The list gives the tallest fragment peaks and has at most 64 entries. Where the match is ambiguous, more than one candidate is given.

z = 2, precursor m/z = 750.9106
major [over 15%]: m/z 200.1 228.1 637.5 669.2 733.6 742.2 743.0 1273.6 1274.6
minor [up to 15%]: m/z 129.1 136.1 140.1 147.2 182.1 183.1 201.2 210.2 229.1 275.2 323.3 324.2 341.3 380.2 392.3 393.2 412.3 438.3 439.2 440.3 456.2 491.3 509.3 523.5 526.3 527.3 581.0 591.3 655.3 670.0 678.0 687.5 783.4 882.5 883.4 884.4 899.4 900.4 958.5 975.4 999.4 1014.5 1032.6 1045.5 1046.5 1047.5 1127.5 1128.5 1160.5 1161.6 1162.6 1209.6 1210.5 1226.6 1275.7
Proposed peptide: QVLDYVKEGGHKK, firm
PTMs: none
Theoretical neutral mass: 1499.8096 Da
Precursor error: -2.0 ppm
Taxon: Mus musculus
Measured neutral mass: 1499.807 Da
Order not fixed by the main ion series: Q1-V2
Peaks accounted for: y1-18 at 129.1, Y immonium at 136.1, y1 at 147.2, a2 at 200.1, b2-18 at 210.2, b2 at 228.1, y2 at 275.2, b3-18 at 323.3, b3 at 341.3, y3 at 412.3, b4-18 at 438.3, b4-17 at 439.2, b4-17 M+1 at 440.3, b4 at 456.2, y5-17 at 509.3, y5 at 526.3, y5 M+1 at 527.3, a5 at 591.3, y11^2+ at 637.5, y6 at 655.3, b12^2+ or y12-18^2+ at 678.0, prec-18^2+ at 742.2, y7 at 783.4, y8 at 882.5, y8 M+1 at 883.4, b8-17 at 958.5, b8 at 975.4, b9-18 at 1014.5, b9 at 1032.6, y9 at 1045.5, y9 M+1 at 1046.5, y10 at 1160.5, y10 M+1 at 1161.6, b11-17 at 1209.6, b11-17 M+1 at 1210.5, b11 at 1226.6, y11 at 1273.6, y11 M+1 at 1274.6

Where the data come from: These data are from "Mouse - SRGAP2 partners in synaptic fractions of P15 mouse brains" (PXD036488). This sample is of Mus musculus origin. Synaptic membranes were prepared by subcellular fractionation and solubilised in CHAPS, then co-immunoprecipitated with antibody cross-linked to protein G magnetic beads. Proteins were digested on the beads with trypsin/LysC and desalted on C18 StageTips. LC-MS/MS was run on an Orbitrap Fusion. Sample conditions: strain: Swiss; material: brain synaptic membrane fraction; time: postnatal day 15; extract: co-immunoprecipitation, on-bead tryptic digest. Enzyme used for proteolysis: trypsin. Instrument used: Orbitrap Fusion. Fragmentation used: HCD. MS2 resolution: low (0.5 m/z tolerance).